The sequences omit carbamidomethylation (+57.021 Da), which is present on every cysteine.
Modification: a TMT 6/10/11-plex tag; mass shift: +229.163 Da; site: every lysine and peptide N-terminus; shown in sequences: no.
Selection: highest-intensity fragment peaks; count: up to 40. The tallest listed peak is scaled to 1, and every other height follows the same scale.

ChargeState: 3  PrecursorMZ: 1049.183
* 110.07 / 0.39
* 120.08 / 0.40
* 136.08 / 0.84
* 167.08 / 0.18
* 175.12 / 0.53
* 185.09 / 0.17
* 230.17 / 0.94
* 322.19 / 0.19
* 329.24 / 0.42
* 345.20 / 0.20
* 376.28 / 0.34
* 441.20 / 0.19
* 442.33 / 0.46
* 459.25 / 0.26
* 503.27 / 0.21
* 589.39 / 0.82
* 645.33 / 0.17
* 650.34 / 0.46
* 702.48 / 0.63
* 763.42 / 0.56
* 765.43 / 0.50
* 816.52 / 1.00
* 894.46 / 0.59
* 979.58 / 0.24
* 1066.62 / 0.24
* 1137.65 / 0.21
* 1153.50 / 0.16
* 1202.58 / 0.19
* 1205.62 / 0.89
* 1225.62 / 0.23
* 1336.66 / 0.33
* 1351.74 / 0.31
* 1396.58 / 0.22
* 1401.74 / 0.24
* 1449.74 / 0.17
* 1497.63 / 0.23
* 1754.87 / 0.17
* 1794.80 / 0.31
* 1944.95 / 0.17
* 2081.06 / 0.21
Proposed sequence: VLFLNYSAVDPSLTNENCSFWHFR, 0.99
Modifications: only the fixed ones
Formula: C142[13C]4H210N35[15N]O40S
Backbone bonds with an ion: 16 of 23
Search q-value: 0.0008
Organism: Cupriavidus necator
Stretches of unproven order: V9-D10, P11-L13, N15-E16, N17-F20
Labelled peaks:
* 110.07 / 0.39 = imm. H
* 120.08 / 0.40 = imm. F
* 136.08 / 0.84 = imm. Y
* 167.08 / 0.18 = int(PS-18)
* 175.12 / 0.53 = y1
* 185.09 / 0.17 = int(PS)
* 230.17 / 0.94 = intact tag
* 322.19 / 0.19 = y2
* 329.24 / 0.42 = b1
* 345.20 / 0.20 = unassigned
* 376.28 / 0.34 = unassigned
* 441.20 / 0.19 = unassigned
* 442.33 / 0.46 = b2
* 459.25 / 0.26 = y3
* 503.27 / 0.21 = unassigned
* 589.39 / 0.82 = b3
* 645.33 / 0.17 = y4
* 650.34 / 0.46 = unassigned
* 702.48 / 0.63 = b4
* 763.42 / 0.56 = unassigned
* 765.43 / 0.50 = unassigned
* 816.52 / 1.00 = b5
* 894.46 / 0.59 = unassigned
* 979.58 / 0.24 = b6
* 1066.62 / 0.24 = b7
* 1137.65 / 0.21 = b8
* 1153.50 / 0.16 = y8
* 1202.58 / 0.19 = unassigned
* 1205.62 / 0.89 = unassigned
* 1225.62 / 0.23 = unassigned
* 1336.66 / 0.33 = unassigned
* 1351.74 / 0.31 = b10
* 1396.58 / 0.22 = y10
* 1401.74 / 0.24 = unassigned
* 1449.74 / 0.17 = unassigned
* 1497.63 / 0.23 = y11
* 1754.87 / 0.17 = unassigned
* 1794.80 / 0.31 = y14
* 1944.95 / 0.17 = unassigned
* 2081.06 / 0.21 = unassigned

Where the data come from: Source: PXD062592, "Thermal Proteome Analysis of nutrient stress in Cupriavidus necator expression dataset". In terms of species, the sample is from Cupriavidus necator H16. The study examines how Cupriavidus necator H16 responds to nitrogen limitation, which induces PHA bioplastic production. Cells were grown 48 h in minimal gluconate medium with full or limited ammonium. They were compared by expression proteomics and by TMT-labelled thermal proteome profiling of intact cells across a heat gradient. Sample details: strain: H16; material: cells. The digestion used trypsin. Instrument = Q Exactive. Fragment peaks have been charge-reduced to 1+ wherever their charge could be determined.